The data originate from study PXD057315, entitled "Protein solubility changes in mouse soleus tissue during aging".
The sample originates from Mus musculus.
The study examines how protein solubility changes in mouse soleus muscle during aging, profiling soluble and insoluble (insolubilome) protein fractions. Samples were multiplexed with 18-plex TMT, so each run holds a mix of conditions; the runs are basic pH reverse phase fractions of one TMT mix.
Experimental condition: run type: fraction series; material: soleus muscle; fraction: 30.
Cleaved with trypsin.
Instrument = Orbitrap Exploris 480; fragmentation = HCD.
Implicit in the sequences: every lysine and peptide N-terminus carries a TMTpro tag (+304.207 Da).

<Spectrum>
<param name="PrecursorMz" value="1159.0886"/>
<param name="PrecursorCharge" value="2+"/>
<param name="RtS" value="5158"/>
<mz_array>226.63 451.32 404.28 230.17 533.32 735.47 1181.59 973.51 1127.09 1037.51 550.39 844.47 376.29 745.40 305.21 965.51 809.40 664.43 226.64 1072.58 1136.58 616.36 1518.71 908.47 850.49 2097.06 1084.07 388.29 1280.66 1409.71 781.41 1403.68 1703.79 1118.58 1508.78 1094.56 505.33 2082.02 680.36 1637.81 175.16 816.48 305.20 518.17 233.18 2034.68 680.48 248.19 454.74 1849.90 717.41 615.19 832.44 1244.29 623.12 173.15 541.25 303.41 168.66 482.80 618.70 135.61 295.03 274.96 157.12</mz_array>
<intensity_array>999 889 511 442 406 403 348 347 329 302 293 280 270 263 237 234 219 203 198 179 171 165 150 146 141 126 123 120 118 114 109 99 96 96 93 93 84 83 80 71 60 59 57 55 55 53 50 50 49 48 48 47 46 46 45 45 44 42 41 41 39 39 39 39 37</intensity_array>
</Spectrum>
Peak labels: y1+ +K 451.32, y2+ +V 550.39, y3+ +N 664.43, y4+ +A 735.47, y5+ +D 850.49, y6+ +D 965.51, y7+ +E 1094.56, y8+ +S 1181.59, y9+ +V 1280.66, y10+ +E 1409.71, y11+ +V 1508.78, y12+ +E 1637.81, b1+ +V 404.28, b2+ +E 533.32, b3+ +M[Oxidation] 680.36, b4+ +E 809.40, b5+ +V 908.47, b6+ +E 1037.51, b7+ +V 1136.58, y14-CH4SO+ 1849.90, b3-CH4SO+ 616.36, b4-CH4SO+ 745.40, b5-CH4SO+ 844.47, b6-CH4SO+ 973.51, b7-CH4SO+ 1072.58, b10-CH4SO+ 1403.68, b11-CH4SO+ 1518.71, b13-CH4SO+ 1703.79, a1+ 376.29, a2+ 505.33, a4+ 781.41, p-CH4SO++ 1127.09, intact tag 305.21
Shortlist: {"VEM[Oxidation]EVEVSEDDANVK": "99%"}
Modified residues: oxidation on M3; Chemical formula: C85[13C]14H163N19[15N]4O37S; Monoisotopic mass: 2316.1652 Da; Precursor error: -1.1 ppm; Share of listed intensity explained: 69%; Bond coverage: 14 of 14; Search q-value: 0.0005; Taxon: Mus musculus; Neutral mass: 2316.163 Da; Order not shown by the fragments: none